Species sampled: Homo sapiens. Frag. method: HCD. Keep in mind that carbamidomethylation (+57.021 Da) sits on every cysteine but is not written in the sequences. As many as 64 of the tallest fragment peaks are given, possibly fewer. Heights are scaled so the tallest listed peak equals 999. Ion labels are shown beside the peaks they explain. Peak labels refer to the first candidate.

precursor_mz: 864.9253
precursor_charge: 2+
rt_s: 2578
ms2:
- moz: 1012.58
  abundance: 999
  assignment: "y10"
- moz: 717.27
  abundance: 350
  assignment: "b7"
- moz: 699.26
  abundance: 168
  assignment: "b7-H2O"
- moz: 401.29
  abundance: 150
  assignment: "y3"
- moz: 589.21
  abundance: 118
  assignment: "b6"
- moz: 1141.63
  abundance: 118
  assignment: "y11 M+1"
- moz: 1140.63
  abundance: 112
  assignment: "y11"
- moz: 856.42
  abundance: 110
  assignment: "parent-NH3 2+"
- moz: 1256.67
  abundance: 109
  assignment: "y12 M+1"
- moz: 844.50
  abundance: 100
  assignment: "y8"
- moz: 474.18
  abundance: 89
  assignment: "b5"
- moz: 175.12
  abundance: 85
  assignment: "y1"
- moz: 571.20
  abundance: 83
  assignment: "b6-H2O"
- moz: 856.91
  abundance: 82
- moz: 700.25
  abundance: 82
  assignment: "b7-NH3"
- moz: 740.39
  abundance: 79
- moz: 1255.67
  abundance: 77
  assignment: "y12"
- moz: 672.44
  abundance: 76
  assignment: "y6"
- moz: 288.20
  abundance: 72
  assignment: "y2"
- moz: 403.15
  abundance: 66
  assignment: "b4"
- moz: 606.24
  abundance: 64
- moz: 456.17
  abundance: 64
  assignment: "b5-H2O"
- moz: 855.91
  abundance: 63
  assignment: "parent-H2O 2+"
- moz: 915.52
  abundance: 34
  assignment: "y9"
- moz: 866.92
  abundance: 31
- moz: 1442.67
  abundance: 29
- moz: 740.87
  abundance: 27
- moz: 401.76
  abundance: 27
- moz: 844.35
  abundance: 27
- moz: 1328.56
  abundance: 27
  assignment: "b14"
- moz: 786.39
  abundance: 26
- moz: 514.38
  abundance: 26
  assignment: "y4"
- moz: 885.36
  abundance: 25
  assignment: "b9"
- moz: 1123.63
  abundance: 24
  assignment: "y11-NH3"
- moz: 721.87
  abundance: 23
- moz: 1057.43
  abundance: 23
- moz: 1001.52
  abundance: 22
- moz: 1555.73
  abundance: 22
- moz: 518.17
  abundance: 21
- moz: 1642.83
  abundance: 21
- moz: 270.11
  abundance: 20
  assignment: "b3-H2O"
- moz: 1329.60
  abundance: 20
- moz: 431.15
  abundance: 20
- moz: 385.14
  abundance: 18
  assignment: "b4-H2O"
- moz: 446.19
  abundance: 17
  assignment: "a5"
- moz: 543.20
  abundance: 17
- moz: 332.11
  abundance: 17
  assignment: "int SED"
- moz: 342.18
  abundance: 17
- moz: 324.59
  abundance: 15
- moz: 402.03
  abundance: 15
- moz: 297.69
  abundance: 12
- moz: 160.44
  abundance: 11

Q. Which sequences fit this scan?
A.
1. ASEDADQPAGDSAILLR: very strong, 99%

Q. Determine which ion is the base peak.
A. Assignment for m/z 1012.58: y10, i.e. the last 10 residues (PAGDSAILLR), charge 1+.

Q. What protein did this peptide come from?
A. Coiled-coil domain-containing protein 22 (CCDC22, O60826), residues 112 to 128.

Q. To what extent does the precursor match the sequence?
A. With a calculated m/z of 864.9236, the error comes to +2.0 ppm.

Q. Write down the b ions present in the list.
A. b4, b5, b6, b7, b9 and b14.